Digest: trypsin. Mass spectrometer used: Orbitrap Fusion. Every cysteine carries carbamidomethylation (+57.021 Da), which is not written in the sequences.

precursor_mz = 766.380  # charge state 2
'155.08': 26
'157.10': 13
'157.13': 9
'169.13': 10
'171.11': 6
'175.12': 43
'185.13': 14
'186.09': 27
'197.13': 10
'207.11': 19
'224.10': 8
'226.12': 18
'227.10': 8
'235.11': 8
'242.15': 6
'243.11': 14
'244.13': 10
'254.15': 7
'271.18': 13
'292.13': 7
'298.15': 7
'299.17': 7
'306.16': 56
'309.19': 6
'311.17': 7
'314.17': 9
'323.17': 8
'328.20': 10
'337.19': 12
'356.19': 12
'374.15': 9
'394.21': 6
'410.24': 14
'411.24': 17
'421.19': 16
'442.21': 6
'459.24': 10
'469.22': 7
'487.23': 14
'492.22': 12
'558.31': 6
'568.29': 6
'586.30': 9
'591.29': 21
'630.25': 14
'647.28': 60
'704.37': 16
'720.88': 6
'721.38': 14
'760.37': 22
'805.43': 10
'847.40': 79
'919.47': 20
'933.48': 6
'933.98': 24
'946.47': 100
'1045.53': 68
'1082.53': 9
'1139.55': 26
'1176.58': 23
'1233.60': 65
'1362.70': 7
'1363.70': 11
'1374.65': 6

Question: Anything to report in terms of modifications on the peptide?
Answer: Modifications to report: none.

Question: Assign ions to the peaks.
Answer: {"y1": 175.12, "y3": 421.19, "y5": 647.28, "y6": 760.37, "y7": 847.40, "y8": 946.47, "y9": 1045.53, "y10": 1176.58, "y11": 1233.60, "b3": 186.09, "b4": 299.17, "b5": 356.19, "b6": 487.23, "b7": 586.30, "y5-NH3": 630.25, "b6-H2O": 469.22, "b7-H2O": 568.29, "a4": 271.18, "a5": 328.20, "a6": 459.24, "a7": 558.31, "internal AL-CO": 157.13, "internal LG": 171.11, "internal AL": 185.13, "internal PE": 227.10, "internal GAL": 242.15}

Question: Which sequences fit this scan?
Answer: GGALGMVVSLPEMDR (confident, 99%)